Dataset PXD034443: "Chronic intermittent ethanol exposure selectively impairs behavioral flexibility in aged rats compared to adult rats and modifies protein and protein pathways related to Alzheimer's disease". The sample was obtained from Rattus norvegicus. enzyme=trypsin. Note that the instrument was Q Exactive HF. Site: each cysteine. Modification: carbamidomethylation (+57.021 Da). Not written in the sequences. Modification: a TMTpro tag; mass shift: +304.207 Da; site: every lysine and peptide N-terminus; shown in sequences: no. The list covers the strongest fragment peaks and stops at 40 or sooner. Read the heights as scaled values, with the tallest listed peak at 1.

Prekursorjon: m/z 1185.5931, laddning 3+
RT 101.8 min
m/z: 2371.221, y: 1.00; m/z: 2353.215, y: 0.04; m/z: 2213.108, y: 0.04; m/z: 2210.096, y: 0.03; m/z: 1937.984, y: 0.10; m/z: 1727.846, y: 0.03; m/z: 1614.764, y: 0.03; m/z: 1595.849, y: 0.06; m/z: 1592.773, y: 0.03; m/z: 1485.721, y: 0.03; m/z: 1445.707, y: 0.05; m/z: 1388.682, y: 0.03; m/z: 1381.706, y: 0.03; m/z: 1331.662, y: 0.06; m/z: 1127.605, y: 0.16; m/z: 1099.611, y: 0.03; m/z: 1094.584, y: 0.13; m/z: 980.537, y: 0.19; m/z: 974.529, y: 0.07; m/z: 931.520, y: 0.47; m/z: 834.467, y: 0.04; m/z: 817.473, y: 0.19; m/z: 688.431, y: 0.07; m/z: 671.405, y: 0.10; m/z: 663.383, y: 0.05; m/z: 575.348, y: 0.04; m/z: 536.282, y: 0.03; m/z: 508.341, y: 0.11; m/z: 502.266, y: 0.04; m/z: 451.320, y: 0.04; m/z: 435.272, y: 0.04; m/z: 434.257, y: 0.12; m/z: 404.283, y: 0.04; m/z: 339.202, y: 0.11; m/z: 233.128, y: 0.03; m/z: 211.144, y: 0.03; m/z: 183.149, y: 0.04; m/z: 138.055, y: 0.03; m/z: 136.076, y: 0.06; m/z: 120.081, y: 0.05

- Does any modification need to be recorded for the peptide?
  Yes (oxidation on M9).

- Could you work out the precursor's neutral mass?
  Evaluating 3 × (m/z − 1.00728) gives 3553.757 Da.

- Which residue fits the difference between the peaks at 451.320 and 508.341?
  The two peaks differ by 57.021; this matches glycine (G), residue mass 57.021.

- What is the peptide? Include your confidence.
  VGNIEYFGM(ox)GGFYGFPLQYYPYYGK
Reliability: 99%
Other candidates: none in contention

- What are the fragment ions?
  931.52 y5, 817.47 b5, 980.54 b6, 1127.61 b7, 1094.58 y6, 508.34 y2, 339.20 internal-PLQ, 671.41 y3, 688.43 b4, 136.08 imm Y, 1331.66 b9, 1595.85 y10, 120.08 imm F, 1445.71 b11, 834.47 y4, 502.27 internal-PLQY, 404.28 b1, 451.32 y1, 183.15 internal-PL-CO, 575.35 b3, 1592.77 b12, 1388.68 b10, 211.14 internal-PL, 1381.71 b11-CH4SO, 1099.61 a7

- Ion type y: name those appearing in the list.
  y1, y2, y3, y4, y5, y6 and y10.

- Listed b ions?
  b1, b3, b4, b5, b6, b7, b9, b10, b11 and b12.

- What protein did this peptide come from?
  Sodium/potassium-transporting ATPase subunit beta-1 (Atp1b1, P07340), residues 225 to 249.

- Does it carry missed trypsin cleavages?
  None were missed.